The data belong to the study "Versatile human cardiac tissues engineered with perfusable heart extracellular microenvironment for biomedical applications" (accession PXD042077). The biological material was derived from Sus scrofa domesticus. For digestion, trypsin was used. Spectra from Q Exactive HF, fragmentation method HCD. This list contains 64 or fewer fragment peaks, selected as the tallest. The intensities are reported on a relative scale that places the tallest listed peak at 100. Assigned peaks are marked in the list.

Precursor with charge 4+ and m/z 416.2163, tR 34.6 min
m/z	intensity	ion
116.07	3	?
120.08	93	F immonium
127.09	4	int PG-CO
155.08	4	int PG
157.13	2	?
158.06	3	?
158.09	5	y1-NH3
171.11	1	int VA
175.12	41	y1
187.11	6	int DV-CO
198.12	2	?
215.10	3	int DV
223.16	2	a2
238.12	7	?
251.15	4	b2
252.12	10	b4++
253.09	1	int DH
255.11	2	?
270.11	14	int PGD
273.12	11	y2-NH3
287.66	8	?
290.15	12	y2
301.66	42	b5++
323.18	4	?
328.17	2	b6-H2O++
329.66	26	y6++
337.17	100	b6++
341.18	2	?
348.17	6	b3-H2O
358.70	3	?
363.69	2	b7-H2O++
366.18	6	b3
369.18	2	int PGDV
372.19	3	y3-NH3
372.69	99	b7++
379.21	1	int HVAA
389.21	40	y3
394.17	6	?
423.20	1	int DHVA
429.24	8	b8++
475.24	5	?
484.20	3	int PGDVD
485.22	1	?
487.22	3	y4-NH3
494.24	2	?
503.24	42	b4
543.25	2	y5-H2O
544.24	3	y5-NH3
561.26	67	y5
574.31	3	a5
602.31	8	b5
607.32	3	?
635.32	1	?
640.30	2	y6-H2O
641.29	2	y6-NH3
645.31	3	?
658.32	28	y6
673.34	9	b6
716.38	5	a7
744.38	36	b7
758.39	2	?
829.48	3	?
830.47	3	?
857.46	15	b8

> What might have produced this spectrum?
HLDHVAALFPGDVDR, near certain